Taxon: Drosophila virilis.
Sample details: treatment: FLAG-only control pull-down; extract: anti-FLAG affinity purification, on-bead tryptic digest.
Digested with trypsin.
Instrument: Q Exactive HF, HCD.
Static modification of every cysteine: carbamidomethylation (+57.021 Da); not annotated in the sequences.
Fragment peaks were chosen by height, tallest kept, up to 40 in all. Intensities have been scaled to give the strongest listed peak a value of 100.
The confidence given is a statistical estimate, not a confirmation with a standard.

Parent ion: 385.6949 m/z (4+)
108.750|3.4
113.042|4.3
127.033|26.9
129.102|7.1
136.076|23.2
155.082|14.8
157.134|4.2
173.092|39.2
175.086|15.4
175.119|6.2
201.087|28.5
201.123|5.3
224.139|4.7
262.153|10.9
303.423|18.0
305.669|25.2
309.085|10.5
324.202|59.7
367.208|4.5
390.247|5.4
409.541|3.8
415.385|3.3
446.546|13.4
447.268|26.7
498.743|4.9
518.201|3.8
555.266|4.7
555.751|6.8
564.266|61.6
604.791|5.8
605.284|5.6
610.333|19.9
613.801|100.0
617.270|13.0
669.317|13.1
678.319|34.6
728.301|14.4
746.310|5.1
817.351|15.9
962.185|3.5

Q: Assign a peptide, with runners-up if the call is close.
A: IAEVMRDDYGKSR
ID confidence: firm, 99%

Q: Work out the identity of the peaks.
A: 136.076 (immonium Y), 157.134 (a2), 173.092 (internal AE-28), 175.119 (y1), 201.087 (internal AE), 224.139 (y4^2+), 262.153 (y2), 305.669 (y5^2+), 390.247 (y3), 409.541 (y10^3+), 447.268 (y4), 498.743 (y8^2+), 518.201 (internal MRDD), 555.266 (y9-18^2+), 555.751 (y9-17^2+), 564.266 (y9^2+), 604.791 (y10-18^2+), 605.284 (y10-17^2+), 610.333 (y5), 613.801 (y10^2+), 669.317 (y11-18^2+), 678.319 (y11^2+)

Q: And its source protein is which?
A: SANT domain-containing protein (Dvir\GJ16605, A0A0Q9W733), residues 2673 to 2685.

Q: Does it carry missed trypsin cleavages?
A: Yes; the enzyme missed 2, after R6 and K11.

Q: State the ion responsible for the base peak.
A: m/z 613.801 is identified as y10^2+, representing the last 10 residues (VMRDDYGKSR), charge 2+.